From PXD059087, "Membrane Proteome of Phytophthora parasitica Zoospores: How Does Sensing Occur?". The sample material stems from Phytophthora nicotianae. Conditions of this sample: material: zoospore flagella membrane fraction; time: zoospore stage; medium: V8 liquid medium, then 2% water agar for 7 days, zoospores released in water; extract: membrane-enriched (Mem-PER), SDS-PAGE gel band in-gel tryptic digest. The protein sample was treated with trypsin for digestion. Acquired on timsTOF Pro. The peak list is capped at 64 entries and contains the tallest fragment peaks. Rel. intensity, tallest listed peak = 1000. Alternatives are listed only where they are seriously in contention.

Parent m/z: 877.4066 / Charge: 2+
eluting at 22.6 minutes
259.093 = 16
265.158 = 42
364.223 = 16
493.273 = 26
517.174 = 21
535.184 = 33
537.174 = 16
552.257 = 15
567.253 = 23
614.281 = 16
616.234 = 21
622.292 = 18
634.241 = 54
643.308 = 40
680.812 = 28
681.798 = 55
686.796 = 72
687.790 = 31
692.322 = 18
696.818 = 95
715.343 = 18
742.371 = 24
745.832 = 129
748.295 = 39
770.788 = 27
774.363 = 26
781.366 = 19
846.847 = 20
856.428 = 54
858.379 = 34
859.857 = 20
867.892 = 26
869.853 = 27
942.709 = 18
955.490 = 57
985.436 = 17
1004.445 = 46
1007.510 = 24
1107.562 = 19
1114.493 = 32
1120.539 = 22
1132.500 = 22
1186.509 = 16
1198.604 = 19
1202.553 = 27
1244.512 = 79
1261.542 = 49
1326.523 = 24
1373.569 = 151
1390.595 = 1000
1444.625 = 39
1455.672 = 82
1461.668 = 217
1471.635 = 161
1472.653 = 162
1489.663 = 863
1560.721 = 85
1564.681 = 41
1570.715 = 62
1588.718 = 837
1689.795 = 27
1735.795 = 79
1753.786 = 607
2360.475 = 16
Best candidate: EM[+15.9949]EEVNKQQEEVVF
ID confidence: 99%
Lower-ranked matches: none close
Mods: oxidation on M2
Chemical formula: C74H116N18O29S
Calculated mass: 1752.7876 Da
Precursor mass error: +6.3 ppm
Share of listed intensity explained: 67%
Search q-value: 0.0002
Observed mass: 1752.799 Da
Specificity: one end was not made by the enzyme
Annotation:
  1390.595 b11
  1489.663 b12
  1588.718 b13
  1461.668 a12
  1472.653 b12-NH3
  1471.635 b12-H2O
  1373.569 b11-NH3
  1244.512 b10-NH3
  686.796 b11-H2O++
  1570.715 b13-H2O
  634.241 b5
  1261.542 b10
  1004.445 b8
  265.158 y2
  748.295 b6
  858.379 b7-H2O
  535.184 b4
  1114.493 b9-H2O
  493.273 y4
  1132.500 b9
  517.174 b4-H2O
  616.234 b5-H2O
  364.223 y3
  259.093 int EE